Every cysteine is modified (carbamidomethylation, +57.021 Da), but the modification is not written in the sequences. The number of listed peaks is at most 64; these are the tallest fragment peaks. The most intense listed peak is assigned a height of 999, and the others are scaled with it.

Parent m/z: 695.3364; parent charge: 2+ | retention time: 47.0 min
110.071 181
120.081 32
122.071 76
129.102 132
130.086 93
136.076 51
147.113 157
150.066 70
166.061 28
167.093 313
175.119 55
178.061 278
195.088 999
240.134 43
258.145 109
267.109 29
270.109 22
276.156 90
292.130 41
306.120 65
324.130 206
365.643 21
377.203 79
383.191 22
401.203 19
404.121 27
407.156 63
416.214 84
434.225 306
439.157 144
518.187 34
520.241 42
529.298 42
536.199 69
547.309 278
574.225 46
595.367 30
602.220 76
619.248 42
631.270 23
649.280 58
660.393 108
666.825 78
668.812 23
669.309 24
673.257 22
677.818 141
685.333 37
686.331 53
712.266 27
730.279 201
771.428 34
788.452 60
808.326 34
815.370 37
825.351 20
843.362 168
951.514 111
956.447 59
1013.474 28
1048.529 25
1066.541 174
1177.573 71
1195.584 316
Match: GHEDYQILGTEK, probability 99%
Mods: none
Molecular formula: C60H92N16O22
Share of listed intensity explained: 83%
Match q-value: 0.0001
Stretches of unproven order: none
Annotated peaks: 110.071 = H immonium, 129.102 = y1-H2O, 130.086 = y1-NH3, 136.076 = Y immonium, 147.113 = y1, 167.093 = a2, 195.088 = b2, 258.145 = y2-H2O, 267.109 = HE internal, 276.156 = y2, 292.130 = YQ internal, 306.120 = b3-H2O, 324.130 = b3, 365.643 = b6²⁺, 377.203 = y3, 401.203 = LGTE internal, 407.156 = DYQ internal, 416.214 = y4-H2O, 434.225 = y4, 439.157 = b4, 520.241 = DYQI internal, 529.298 = y5-H2O, 536.199 = EDYQ internal, 547.309 = y5, 574.225 = a5, 602.220 = b5, 660.393 = y6, 666.825 = y11²⁺, 686.331 = precursor-H2O²⁺, 712.266 = b6-H2O, 730.279 = b6, 771.428 = y7-NH3, 788.452 = y7, 815.370 = a7, 825.351 = b7-H2O, 843.362 = b7, 951.514 = y8, 956.447 = b8, 1013.474 = b9, 1048.529 = y9-H2O, 1066.541 = y9, 1177.573 = y10-H2O, 1195.584 = y10

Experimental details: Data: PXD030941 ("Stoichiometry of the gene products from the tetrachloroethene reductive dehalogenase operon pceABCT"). Sample species: Dehalobacter restrictus. The digesting enzyme was trypsin. Acquisition details: instrument Orbitrap Exploris 480, fragmentation HCD.